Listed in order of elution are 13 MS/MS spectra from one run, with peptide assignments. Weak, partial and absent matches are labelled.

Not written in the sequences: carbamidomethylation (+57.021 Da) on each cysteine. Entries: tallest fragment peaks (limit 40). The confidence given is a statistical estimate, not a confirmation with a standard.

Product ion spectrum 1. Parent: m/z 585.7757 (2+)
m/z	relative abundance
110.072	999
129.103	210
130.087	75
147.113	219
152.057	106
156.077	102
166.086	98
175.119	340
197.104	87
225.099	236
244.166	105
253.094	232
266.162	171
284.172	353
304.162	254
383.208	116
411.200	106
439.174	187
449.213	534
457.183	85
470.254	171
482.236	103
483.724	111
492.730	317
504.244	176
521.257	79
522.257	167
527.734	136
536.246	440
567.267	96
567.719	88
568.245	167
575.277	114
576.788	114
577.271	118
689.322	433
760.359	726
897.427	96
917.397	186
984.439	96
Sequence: VSSHANAAQ[+0.9840]ER
Conf.: 99%
Modified residues: deamidation on Q9
Precursor mass error: -4.8 ppm
Protein: Caveolae-associated protein 3 (CAVIN3, Q969G5)
Position in protein: 88-98
Measured neutral mass: 1169.537 Da
Residues the ladder does not order: A8-Q9
Marked peaks: 110.072 = imm H, 175.119 = y1, 197.104 = internal SH-CO, 225.099 = internal SH, 304.162 = y2, 411.200 = b4, 449.213 = y8++, 482.236 = b5, 483.724 = y9-H2O++, 492.730 = y9++, 504.244 = y4, 527.734 = y10-NH3++, 536.246 = y10++, 575.277 = y5, 577.271 = prec-NH3++, 689.322 = y6, 760.359 = y7, 897.427 = y8

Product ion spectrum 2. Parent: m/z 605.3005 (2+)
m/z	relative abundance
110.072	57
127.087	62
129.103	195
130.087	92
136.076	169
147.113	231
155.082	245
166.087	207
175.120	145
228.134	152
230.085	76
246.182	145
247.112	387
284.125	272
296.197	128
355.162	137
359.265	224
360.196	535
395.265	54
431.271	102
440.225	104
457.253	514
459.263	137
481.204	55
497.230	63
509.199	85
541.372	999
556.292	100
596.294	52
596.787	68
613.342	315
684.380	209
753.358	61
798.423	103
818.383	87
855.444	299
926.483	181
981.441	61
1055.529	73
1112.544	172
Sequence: PGEAGNAGVPGQR
Conf.: 99%
Modified residues: none
Precursor mass error: -2.8 ppm
Protein: Collagen alpha-2(V) chain (COL5A2, P05997)
Position in protein: 629-641
Measured neutral mass: 1208.586 Da
Residues the ladder does not order: G8-V9, G11-Q12
Marked peaks: 127.087 = a2, 155.082 = b2, 175.120 = y1, 228.134 = internal AGV, 284.125 = b3, 355.162 = b4, 360.196 = y3, 440.225 = y4-NH3, 457.253 = y4, 509.199 = b6-NH3, 596.294 = prec-H2O++, 596.787 = prec-NH3++, 613.342 = y6, 684.380 = y7, 753.358 = b9, 798.423 = y8, 855.444 = y9, 926.483 = y10, 1055.529 = y11, 1112.544 = y12

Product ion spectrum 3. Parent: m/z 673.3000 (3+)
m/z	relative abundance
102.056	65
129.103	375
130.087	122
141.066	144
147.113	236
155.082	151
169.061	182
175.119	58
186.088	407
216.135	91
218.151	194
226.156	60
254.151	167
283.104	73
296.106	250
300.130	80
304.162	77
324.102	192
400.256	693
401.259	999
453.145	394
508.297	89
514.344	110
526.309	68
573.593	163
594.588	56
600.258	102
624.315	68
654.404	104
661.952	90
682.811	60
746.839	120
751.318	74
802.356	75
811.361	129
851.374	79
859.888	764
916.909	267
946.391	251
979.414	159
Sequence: ANNPEQNRLSECEEQ[+0.9840]AK
Conf.: 50%
Other candidates: ANNPEQN[+0.9840]RLSECEEQAK (prob. 35%)
Protein: Staphylococcal nuclease domain-containing protein 1 (SND1, Q7KZF4)
Position in protein: 141-157
Measured neutral mass: 2016.878 Da
Marked peaks for the leading candidate: 102.056 = imm E, 129.103 = y1-H2O, 130.087 = y1-NH3, 147.113 = y1, 169.061 = b2-NH3, 186.088 = b2, 218.151 = y2, 283.104 = b3-NH3, 300.130 = b3, 573.593 = y14+++, 682.811 = y11++, 746.839 = y12++, 802.356 = y13-H2O++, 811.361 = y13++, 851.374 = y14-NH3++, 859.888 = y14++, 916.909 = y15++

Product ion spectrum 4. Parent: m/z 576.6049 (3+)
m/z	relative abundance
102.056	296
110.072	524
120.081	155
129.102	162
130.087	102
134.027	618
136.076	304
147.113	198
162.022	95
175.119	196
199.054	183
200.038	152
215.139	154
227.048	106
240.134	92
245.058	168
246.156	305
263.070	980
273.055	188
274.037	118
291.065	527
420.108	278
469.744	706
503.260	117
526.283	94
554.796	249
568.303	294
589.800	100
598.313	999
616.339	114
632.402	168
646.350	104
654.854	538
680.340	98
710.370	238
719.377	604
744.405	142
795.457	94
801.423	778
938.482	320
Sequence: CEELSGLHGQLQEAR via the M+1 peak
Conf.: 90%
Modified residues: only the fixed ones
Protein: Ribosome-binding protein 1 (RRBP1, Q9P2E9)
Position in protein: 933-947
Measured neutral mass: 1726.793 Da (M+1 peak)
Residues the ladder does not order: C1-E2, Q12-E13
Marked peaks: 102.056 = imm E, 110.072 = imm H, 175.119 = y1, 246.156 = y2, 469.744 = y8++, 503.260 = y4, 526.283 = y9++, 554.796 = y10++, 589.800 = y11-NH3++, 598.313 = y11++, 616.339 = y5, 654.854 = y12++, 710.370 = y13-H2O++, 719.377 = y13++, 744.405 = y6, 801.423 = y7, 938.482 = y8

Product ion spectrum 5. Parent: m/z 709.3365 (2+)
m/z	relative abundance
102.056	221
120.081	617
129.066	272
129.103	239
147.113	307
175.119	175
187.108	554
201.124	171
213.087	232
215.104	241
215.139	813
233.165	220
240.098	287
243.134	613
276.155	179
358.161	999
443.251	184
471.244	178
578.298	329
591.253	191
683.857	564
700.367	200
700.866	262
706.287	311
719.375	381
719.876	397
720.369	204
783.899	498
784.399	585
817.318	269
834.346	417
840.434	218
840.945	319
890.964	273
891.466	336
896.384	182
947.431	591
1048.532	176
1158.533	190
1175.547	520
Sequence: LEDLLQDAQ[+0.9840]DEK
Conf.: 99%
Modified residues: deamidation on Q9
Precursor mass error: -2.5 ppm
Protein: Plectin (PLEC, Q15149)
Position in protein: 897-908
Measured neutral mass: 1416.658 Da
Residues the ladder does not order: L1-E2, D7-D10
Marked peaks: 102.056 = imm E, 129.103 = y1-H2O, 147.113 = y1, 215.139 = a2, 243.134 = b2, 276.155 = y2, 358.161 = b3, 443.251 = a4, 471.244 = b4, 706.287 = y6, 817.318 = y7-NH3, 834.346 = y7, 947.431 = y8, 1175.547 = y10

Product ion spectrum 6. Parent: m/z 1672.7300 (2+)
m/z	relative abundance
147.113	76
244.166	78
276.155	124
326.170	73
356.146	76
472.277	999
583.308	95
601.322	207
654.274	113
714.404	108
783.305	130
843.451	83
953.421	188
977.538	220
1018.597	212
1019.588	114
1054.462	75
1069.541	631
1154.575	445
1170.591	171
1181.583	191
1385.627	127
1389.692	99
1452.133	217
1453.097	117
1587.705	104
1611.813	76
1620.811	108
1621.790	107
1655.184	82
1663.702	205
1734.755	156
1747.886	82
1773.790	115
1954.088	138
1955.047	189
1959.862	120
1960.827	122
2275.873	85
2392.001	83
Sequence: GPAESPDEGITTTEGEGECEQTPEELEPVEK
Conf.: 99%
Modified residues: only the fixed ones
Precursor mass error: +1.3 ppm
Protein: Microtubule-associated protein 1B (MAP1B, P46821)
Position in protein: 887-917
Measured neutral mass: 3343.445 Da
Residues the ladder does not order: G1-S5, P6-D7, G9-I10, T12-E14, G15-E16, G17-E18, C19-Q21, P23-E24, P28-V29
Marked peaks: 147.113 = y1, 276.155 = y2, 326.170 = internal EPV, 356.146 = internal PEE, 472.277 = y4, 583.308 = y5-H2O, 601.322 = y5, 654.274 = b7, 714.404 = y6, 783.305 = b8, 843.451 = y7, 953.421 = b10, 1054.462 = b11, 1069.541 = y9, 1170.591 = y10, 1385.627 = b14, 1452.133 = y26++, 1587.705 = y13, 1663.702 = prec-H2O++, 1773.790 = y15, 1959.862 = y17

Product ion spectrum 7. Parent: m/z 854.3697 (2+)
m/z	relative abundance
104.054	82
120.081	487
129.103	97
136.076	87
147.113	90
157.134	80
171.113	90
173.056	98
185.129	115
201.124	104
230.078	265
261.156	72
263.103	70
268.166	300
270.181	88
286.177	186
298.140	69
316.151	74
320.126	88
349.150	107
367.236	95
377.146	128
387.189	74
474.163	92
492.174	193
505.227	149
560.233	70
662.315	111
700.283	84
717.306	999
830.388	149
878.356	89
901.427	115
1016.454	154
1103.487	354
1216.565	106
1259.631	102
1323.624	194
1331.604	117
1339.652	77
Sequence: DGGFDLSDALPDN[+0.9840]ENK
Conf.: 90%
Other candidates: DGGFDLSDALPDNEN[+0.9840]K (prob. 5%)
Modified residues: deamidation on N13
Precursor mass error: -1.3 ppm
Protein: CD99 antigen (CD99, P14209)
Position in protein: 23-38
Measured neutral mass: 1706.725 Da
Residues the ladder does not order: D1-G2, P11-D12, N13-E14
Marked peaks for the leading candidate: 120.081 = imm F, 129.103 = y1-H2O, 147.113 = y1, 157.134 = internal AL-CO, 173.056 = b2, 185.129 = internal AL, 201.124 = internal LS, 230.078 = b3, 261.156 = y2, 263.103 = internal FD, 298.140 = internal DLS-H2O, 316.151 = internal DLS, 320.126 = internal GFD, 349.150 = a4, 377.146 = b4, 387.189 = internal LSDA, 474.163 = b5-H2O, 492.174 = b5, 505.227 = y4, 700.283 = y6-NH3, 717.306 = y6, 830.388 = y7, 878.356 = b9, 901.427 = y8, 1016.454 = y9, 1103.487 = y10, 1216.565 = y11, 1331.604 = y12

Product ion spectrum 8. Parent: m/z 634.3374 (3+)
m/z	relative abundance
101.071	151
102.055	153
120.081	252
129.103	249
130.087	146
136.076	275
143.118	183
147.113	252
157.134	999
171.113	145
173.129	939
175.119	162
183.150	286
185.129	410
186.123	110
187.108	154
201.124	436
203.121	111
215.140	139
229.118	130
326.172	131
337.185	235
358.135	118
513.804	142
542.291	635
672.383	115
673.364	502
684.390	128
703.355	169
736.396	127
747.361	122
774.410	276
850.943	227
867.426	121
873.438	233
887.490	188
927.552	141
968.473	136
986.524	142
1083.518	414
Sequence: SLNN[+0.9840]QIETLLTPEGSRK
Conf.: 45%
Other candidates: SLN[+0.9840]NQIETLLTPEGSRK (prob. 30%); SLNNQ[+0.9840]IETLLTPEGSRK (prob. 10%)
Protein: Collagen alpha-2(I) chain (COL1A2, P08123)
Position in protein: 1141-1157
Measured neutral mass: 1899.990 Da
Marked peaks for the leading candidate: 101.071 = imm Q, 102.055 = imm E, 129.103 = y1-H2O, 130.087 = y1-NH3, 147.113 = y1, 173.129 = a2, 201.124 = b2, 337.185 = y6++, 358.135 = internal NN[+0.9840]Q, 672.383 = y12++, 673.364 = y6, 736.396 = y13++, 774.410 = y7, 850.943 = y15++, 887.490 = y8

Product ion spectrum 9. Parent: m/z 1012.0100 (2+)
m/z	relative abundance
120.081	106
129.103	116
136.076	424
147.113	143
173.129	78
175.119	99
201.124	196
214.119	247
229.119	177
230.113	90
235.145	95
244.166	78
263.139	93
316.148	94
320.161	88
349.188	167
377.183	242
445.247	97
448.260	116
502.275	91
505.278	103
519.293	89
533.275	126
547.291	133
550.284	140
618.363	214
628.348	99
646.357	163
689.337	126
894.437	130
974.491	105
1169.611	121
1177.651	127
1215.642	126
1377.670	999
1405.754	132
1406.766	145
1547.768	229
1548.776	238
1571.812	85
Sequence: GGVYVGLPSEAVNMVSSQTK
Conf.: 90%
Modified residues: none
Precursor mass error: -1.8 ppm
Protein: Overexpressed in colon carcinoma 1 protein (OCC1, Q8TAD7)
Position in protein: 39-58
Measured neutral mass: 2022.005 Da
Residues the ladder does not order: G1-V3, P8-V12, N13-V15, S16-T19
Marked peaks: 129.103 = y1-H2O, 136.076 = imm Y, 147.113 = y1, 214.119 = b3, 230.113 = internal QT, 235.145 = internal VY-CO, 263.139 = internal VY, 320.161 = internal GVY, 349.188 = a4, 377.183 = b4, 505.278 = a6, 533.275 = b6, 550.284 = y5, 618.363 = a7, 628.348 = b7-H2O, 646.357 = b7, 689.337 = y13++, 894.437 = y8, 974.491 = y19-H2O++, 1377.670 = y13, 1547.768 = y15, 1548.776 = y15 isotope

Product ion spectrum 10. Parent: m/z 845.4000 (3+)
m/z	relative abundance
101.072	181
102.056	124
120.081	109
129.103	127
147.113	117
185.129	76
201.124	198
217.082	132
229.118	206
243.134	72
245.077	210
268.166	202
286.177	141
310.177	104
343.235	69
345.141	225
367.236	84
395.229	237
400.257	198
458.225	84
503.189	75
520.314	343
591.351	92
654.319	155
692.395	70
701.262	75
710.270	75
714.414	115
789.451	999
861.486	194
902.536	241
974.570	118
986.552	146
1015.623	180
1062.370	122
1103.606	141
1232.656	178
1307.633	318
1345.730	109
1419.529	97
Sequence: MENQSENNDIDEVIIPTAPLYK via the M+1 peak
Conf.: 70%
Other candidates: MENQSENN[+0.9840]DIDEVIIPTAPLYK (prob. 10%); MENQSEN[+0.9840]NDIDEVIIPTAPLYK (prob. 5%)
Protein: Tumor susceptibility gene 101 protein (TSG101, Q99816)
Position in protein: 305-326
Measured neutral mass: 2533.178 Da (M+1 peak)
Marked peaks for the leading candidate: 101.072 = imm Q, 102.056 = imm E, 129.103 = y1-H2O, 147.113 = y1, 201.124 = internal DI-CO, 217.082 = internal SE, 229.118 = internal DI, 245.077 = internal DE, 310.177 = y2, 345.141 = internal QSE, 395.229 = y7++, 503.189 = b4, 520.314 = y4, 591.351 = y5, 692.395 = y6, 701.262 = b6-H2O, 789.451 = y7, 902.536 = y8, 1015.623 = y9, 1062.370 = b9, 1419.529 = b12

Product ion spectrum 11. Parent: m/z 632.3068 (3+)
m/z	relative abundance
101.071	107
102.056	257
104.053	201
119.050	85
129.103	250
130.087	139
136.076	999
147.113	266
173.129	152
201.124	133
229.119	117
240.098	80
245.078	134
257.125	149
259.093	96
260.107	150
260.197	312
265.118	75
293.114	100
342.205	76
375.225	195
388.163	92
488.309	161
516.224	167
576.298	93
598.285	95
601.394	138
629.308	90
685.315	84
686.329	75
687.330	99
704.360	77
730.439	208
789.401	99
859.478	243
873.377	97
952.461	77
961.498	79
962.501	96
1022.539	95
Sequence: MQQQLDEYQ[+0.9840]ELLDIK
Conf.: 99%
Modified residues: deamidation on Q9
Precursor mass error: -2.3 ppm
Protein: Prelamin-A/C (LMNA, P02545)
Position in protein: 352-366
Measured neutral mass: 1893.899 Da
Residues the ladder does not order: M1-Q2
Marked peaks: 101.071 = imm Q, 102.056 = imm E, 104.053 = imm M, 129.103 = y1-H2O, 130.087 = y1-NH3, 136.076 = imm Y, 147.113 = y1, 201.124 = internal LD-CO, 229.119 = internal LD, 245.078 = internal DE, 257.125 = internal QQ, 259.093 = internal Q[+0.9840]E, 260.107 = b2, 260.197 = y2, 265.118 = internal EY-CO, 293.114 = internal EY, 342.205 = internal LLD, 375.225 = y3, 388.163 = b3, 488.309 = y4, 516.224 = b4, 576.298 = y9++, 601.394 = y5, 629.308 = b5, 730.439 = y6, 859.478 = y7, 873.377 = b7, 1022.539 = y8

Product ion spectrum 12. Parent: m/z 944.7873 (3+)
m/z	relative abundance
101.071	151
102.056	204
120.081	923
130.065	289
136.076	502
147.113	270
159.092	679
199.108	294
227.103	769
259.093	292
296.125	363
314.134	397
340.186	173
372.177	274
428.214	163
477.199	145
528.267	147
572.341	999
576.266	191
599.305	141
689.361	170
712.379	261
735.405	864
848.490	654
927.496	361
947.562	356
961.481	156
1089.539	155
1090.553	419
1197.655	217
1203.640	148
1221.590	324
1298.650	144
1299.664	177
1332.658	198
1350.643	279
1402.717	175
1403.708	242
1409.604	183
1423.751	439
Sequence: TSPELAESCTWFPESYVIYPTNLK
Conf.: 90%
Modified residues: only the fixed ones
Precursor mass error: +1.3 ppm
Protein: Tubulin--tyrosine ligase (TTL, Q8NG68)
Position in protein: 83-106
Measured neutral mass: 2831.340 Da
Residues the ladder does not order: T1-L5, E7-F12, P13-E14, S15-Y16, P20-L23
Marked peaks: 102.056 = imm E, 120.081 = imm F, 136.076 = imm Y, 147.113 = y1, 159.092 = imm W, 199.108 = internal PT, 227.103 = internal PE, 296.125 = internal SPE-H2O, 314.134 = internal SPE, 340.186 = internal PEL, 477.199 = internal PESY, 528.267 = b5, 572.341 = y5, 576.266 = internal PESYV, 599.305 = b6, 712.379 = y12++, 735.405 = y6, 848.490 = y7, 947.562 = y8, 1197.655 = y10, 1409.604 = b12, 1423.751 = y12

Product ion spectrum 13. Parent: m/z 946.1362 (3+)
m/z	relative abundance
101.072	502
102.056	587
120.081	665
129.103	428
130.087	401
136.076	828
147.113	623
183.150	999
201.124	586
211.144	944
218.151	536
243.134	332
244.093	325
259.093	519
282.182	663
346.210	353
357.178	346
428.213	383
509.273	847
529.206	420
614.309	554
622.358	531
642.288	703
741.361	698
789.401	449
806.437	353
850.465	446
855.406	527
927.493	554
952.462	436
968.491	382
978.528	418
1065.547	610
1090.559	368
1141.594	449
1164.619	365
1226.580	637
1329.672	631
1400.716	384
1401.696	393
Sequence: N[+0.9840]PNAMLVNLEEPLASTYQDILYQAK
Conf.: 80%
Other candidates: NPN[+0.9840]AMLVNLEEPLASTYQDILYQAK (prob. 20%)
Protein: Ras GTPase-activating-like protein IQGAP1 (IQGAP1, P46940)
Position in protein: 242-266
Measured neutral mass: 2835.387 Da
Marked peaks for the leading candidate: 101.072 = imm Q, 102.056 = imm E, 129.103 = y1-H2O, 130.087 = y1-NH3, 136.076 = imm Y, 147.113 = y1, 183.150 = internal PL-CO, 201.124 = y2-NH3, 211.144 = internal PL, 218.151 = y2, 243.134 = internal LE, 244.093 = internal QD, 259.093 = internal EE, 282.182 = internal PLA, 346.210 = y3, 357.178 = internal NLE, 509.273 = y4, 529.206 = b5, 622.358 = y5, 642.288 = b6, 741.361 = b7, 850.465 = y7, 855.406 = b8, 968.491 = b9, 978.528 = y8, 1141.594 = y9, 1226.580 = b11, 1329.672 = y11, 1400.716 = y12

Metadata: Sample organism: Homo sapiens. Sample details: material: cells; extract: HLA class I bound peptides (immunoprecipitation); fraction: SCX fraction 1. Fragmentation mode: HCD.